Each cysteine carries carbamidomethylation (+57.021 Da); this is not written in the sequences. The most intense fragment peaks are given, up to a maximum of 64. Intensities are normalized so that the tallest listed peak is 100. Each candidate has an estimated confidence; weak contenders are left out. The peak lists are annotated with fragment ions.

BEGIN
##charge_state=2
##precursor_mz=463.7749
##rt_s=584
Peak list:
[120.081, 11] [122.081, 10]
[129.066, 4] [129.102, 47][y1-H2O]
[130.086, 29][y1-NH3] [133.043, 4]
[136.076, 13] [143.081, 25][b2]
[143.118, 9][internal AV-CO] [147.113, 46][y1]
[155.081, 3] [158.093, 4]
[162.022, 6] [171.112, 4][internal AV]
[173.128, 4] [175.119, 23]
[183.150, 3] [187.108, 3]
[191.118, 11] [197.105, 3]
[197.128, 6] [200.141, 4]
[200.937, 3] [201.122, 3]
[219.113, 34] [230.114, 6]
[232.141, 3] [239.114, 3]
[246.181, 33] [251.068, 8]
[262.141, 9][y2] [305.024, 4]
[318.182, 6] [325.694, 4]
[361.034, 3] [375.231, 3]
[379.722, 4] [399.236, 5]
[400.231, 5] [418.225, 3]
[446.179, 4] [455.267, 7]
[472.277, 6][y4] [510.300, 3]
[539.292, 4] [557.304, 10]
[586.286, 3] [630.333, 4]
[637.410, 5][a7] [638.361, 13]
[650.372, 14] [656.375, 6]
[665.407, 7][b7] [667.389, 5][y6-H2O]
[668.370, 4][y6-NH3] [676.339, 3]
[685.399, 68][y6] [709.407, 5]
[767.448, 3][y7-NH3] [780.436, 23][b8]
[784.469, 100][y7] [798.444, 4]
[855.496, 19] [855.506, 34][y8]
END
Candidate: AAVGRPLDK
Conf.: 0.99
Modifications: none; Formula: C40H71N13O12; Monoisotopic mass: 925.5345 Da; Mass error: +0.8 ppm; Matched intensity: 55%; Bonds covered: 6 of 8; Neutral mass: 925.535 Da

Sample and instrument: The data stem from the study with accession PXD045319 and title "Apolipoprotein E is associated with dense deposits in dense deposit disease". Source organism: Homo sapiens. The peptides come from proteins digested with trypsin.